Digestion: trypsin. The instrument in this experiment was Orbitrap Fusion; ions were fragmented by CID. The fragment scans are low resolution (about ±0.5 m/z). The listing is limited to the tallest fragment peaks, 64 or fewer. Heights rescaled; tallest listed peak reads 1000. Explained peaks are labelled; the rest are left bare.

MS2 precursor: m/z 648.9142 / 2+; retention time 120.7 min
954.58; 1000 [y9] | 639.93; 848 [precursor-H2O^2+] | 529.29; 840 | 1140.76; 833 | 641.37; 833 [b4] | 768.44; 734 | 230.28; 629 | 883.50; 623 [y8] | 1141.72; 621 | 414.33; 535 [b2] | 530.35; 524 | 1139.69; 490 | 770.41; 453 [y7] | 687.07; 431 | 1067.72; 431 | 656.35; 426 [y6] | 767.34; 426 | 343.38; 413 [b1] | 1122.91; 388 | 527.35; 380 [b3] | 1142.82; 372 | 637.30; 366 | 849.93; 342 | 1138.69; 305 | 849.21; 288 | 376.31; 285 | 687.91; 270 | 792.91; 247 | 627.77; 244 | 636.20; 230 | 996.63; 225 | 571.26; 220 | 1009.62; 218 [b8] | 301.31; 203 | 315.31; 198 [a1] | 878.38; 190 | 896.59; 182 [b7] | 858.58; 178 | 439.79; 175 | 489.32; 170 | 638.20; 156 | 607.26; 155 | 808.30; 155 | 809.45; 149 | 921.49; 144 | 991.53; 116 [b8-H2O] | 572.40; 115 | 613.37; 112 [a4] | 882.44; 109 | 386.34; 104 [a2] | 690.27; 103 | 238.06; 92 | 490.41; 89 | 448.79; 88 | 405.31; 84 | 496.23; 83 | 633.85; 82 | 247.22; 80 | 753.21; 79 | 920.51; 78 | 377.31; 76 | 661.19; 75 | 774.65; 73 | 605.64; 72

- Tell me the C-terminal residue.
  It is arginine (R).

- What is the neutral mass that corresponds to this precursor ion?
  Result 1295.814 Da; calc: (m/z − 1.00728) × 2.

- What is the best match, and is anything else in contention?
  * (tmt)-LALNPASLIR	0.99

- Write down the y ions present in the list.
  y6, y7, y8 and y9.

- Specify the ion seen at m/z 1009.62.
  m/z 1009.62 corresponds to b8, i.e. the first 8 residues (LALNPASL), charge 1+.

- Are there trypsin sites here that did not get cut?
  No missed cleavages.

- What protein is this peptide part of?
  SUMO-activating enzyme subunit uba-2 (PAPYR_766, A0ABQ8UUE8), residues 961 to 970.